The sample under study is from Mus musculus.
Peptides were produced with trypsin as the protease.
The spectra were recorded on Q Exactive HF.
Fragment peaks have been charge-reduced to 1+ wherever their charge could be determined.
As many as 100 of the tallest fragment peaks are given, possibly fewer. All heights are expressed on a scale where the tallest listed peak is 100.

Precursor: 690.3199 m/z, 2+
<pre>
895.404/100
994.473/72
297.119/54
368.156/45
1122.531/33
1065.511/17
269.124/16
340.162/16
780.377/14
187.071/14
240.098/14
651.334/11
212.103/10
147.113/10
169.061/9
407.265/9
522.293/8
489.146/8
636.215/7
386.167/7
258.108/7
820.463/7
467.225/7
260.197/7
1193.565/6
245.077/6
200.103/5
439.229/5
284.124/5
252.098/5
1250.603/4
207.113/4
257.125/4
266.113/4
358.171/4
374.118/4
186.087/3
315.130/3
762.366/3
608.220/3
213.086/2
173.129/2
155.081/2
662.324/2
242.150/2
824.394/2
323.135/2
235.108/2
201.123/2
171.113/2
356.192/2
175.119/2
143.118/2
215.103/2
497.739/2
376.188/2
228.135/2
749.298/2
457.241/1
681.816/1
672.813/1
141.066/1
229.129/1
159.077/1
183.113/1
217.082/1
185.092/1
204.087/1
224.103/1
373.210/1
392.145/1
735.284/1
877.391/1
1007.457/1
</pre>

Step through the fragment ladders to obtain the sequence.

Precursor m/z 690.3199, charge 2+, neutral mass 1378.625 Da.

y series from the C-terminal end, starting value H2O + H+ (19.018):
y1 147.113: +128.095 = K
y2 260.197: +113.084 = L/I
y3 407.265: +147.068 = F
y4 522.293: +115.028 = D
y5 651.334: +129.041 = E
y6 780.377: +129.043 = E
y7 895.404: +115.027 = D
y8 994.473: +99.069 = V
y9 1065.511: +71.038 = A
y10 1122.531: +57.020 = G
y11 1193.565: +71.034 = A
Delta (MH+ - last y): 186.07 = maybe W, or A + D, or E + G; order not shown

With a proton (1.007) as the starting point, the b ladder from the N-terminus reads:
b? 187.071: +186.064 = maybe W, or A + D, or E + G; order not shown
b? 258.108: +71.037 = A
b? 315.130: +57.022 = G
b? 386.167: +71.037 = A

Putting the steps together: <186.064>AGAVDEEDFLK. This is not a full sequence. Mass does not tell L from I, so L stands for either.

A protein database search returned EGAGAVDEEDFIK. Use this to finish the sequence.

EG accounts for the 186.064 gap (calc. 186.064).
The peptide's calculated mass is 1378.625 Da.

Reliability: 99%
Marked peaks: int. AV-CO = 143.118; y1 = 147.113; a2 = 159.077; b2-H2O = 169.061; int. AV = 171.113; int. GAG = 186.087; b2 = 187.071; int. AGA = 200.103; int. VD = 215.103; int. DE-CO = 217.082; int. GAV = 228.135; b3-H2O = 240.098; int. DE = 245.077; int. GAGA = 257.125; b3 = 258.108; y2 = 260.197; b4-H2O = 297.119; b4 = 315.130; a5 = 358.171; b5-H2O = 368.156; int. DEE = 374.118; int. DFI = 376.188; b5 = 386.167; int. EDF = 392.145; y3 = 407.265; b6-H2O = 467.225; int. DEED = 489.146; y8²⁺ = 497.739; y4 = 522.293; y5 = 651.334; y6-H2O = 762.366; y6 = 780.377; y7-H2O = 877.391; y7 = 895.404; y8 = 994.473; y9 = 1065.511; y10 = 1122.531; y11 = 1193.565